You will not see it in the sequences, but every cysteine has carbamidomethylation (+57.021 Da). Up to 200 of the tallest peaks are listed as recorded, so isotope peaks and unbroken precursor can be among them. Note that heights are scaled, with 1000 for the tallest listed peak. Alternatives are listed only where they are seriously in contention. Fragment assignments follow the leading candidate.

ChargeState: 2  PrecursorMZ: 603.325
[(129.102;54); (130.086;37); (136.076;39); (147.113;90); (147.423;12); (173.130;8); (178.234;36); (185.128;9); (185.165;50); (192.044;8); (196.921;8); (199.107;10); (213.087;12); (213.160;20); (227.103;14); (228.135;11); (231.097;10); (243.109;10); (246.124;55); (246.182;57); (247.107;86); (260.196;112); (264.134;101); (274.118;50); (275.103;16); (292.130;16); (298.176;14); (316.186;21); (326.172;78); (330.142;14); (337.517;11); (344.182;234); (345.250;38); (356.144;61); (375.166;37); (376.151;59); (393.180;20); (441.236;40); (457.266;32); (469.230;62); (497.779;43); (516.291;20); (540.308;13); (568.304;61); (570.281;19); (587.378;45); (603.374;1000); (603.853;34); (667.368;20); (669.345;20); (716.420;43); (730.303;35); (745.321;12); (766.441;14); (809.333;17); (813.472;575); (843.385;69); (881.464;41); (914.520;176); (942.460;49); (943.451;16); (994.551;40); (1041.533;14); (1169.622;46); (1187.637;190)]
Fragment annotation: y1 +K = 147.113, y2 +V = 246.182, y3 +V = 345.250, y5 +EI = 587.378, y6 +E = 716.420, y7 +P = 813.472, y8 +T = 914.520, b2 +QY = 292.130, b3 +T = 393.180, y1-H2O = 129.102, y1-NH3 = 130.086, b2-H2O = 274.118, b2-NH3 = 275.103, b3-H2O = 375.166, b3-NH3 = 376.151, b6-H2O = 730.303, b7-H2O = 843.385, b8-H2O = 942.460, b8-NH3 = 943.451, b9-H2O = 1041.533, a2 = 264.134, internal IV-CO = 185.165, internal TP = 199.107, internal IV = 213.160, internal PE = 227.103, internal PEE = 356.144, internal PEEI = 469.230, internal PEEIVV = 667.368, Imm-Y = 136.076
Likeliest peptide: QYTPEEIVVK [99%]
Formula: C55H88N12O18 | Intensity explained: 44% | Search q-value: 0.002 | Neutral mass: 1204.635 Da | Specificity: one end was not made by the enzyme | Residues the ladder does not order: Q1-Y2, E6-I7

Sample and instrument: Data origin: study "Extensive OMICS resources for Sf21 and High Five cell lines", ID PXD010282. Species listed for the study: Spodoptera frugiperda and Trichoplusia ni. Sample details: strain: High Five; material: cells; extract: tryptic peptides, high pH reversed-phase prefractionated; method: MaxQuant Andromeda peak list, HCD FTMS. The sample was digested using trypsin. Fragment peaks have been charge-reduced to 1+ wherever their charge could be determined.